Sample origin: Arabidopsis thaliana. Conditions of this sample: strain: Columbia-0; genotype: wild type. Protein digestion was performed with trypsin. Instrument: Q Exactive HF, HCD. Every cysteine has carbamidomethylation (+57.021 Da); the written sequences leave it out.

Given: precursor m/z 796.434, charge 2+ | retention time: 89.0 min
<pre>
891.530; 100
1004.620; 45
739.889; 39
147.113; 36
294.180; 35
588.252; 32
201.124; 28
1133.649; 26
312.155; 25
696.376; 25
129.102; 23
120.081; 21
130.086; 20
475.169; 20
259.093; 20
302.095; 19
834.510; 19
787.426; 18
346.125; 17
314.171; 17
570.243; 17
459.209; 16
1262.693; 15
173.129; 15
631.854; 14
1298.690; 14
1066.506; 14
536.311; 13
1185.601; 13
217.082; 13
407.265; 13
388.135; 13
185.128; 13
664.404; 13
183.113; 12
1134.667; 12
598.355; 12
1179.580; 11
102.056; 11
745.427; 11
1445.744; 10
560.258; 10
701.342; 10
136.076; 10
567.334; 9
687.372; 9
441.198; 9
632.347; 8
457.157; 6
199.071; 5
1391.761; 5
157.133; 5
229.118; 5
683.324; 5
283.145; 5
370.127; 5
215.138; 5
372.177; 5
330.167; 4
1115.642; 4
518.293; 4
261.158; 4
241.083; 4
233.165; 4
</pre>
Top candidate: LSEEEIGGLKELFK, 99%
Monoisotopic mass: 1590.8505 Da
Share of listed intensity explained: 85%
Backbone bonds with an ion: 12 of 13
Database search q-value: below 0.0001
Order not fixed by the main ion series: G8-L9
What each peak is:
<pre>
891.530; 100 y(8)
1004.620; 45 y(9)
739.889; 39 y(13)(2+)
147.113; 36 y(1)
294.180; 35 y(2)
588.252; 32 b(5)
201.124; 28 b(2)
1133.649; 26 y(10)
312.155; 25 b(3)-18
696.376; 25 y(12)(2+)
129.102; 23 y(1)-18
120.081; 21 imm. F
130.086; 20 y(1)-17
475.169; 20 int(SEEE)
259.093; 20 int(EE)
302.095; 19 unassigned
834.510; 19 y(7)
787.426; 18 prec-18(2+)
346.125; 17 int(SEE)
314.171; 17 unassigned
570.243; 17 b(5)-18
459.209; 16 b(4)
1262.693; 15 y(11)
173.129; 15 a(2)
631.854; 14 y(11)(2+)
1298.690; 14 b(12)
1066.506; 14 unassigned
536.311; 13 y(4)
1185.601; 13 b(11)
217.082; 13 int(SE)
407.265; 13 y(3)
388.135; 13 int(EEE)
185.128; 13 unassigned
664.404; 13 y(5)
183.113; 12 b(2)-18
1134.667; 12 unassigned
598.355; 12 unassigned
1179.580; 11 unassigned
102.056; 11 imm. E
745.427; 11 unassigned
1445.744; 10 b(13)
560.258; 10 a(5)
701.342; 10 b(6)
136.076; 10 unassigned
567.334; 9 y(10)(2+)
687.372; 9 y(12)-18(2+)
441.198; 9 b(4)-18
632.347; 8 unassigned
457.157; 6 unassigned
199.071; 5 int(SE-18)
1391.761; 5 y(12)
157.133; 5 unassigned
229.118; 5 unassigned
683.324; 5 b(6)-18
283.145; 5 unassigned
370.127; 5 int(EEE-18)
215.138; 5 unassigned
372.177; 5 int(EEI)
330.167; 4 b(3)
1115.642; 4 y(10)-18
518.293; 4 y(4)-18
261.158; 4 int(LF)
241.083; 4 int(EE-18)
233.165; 4 int(LF-28)
</pre>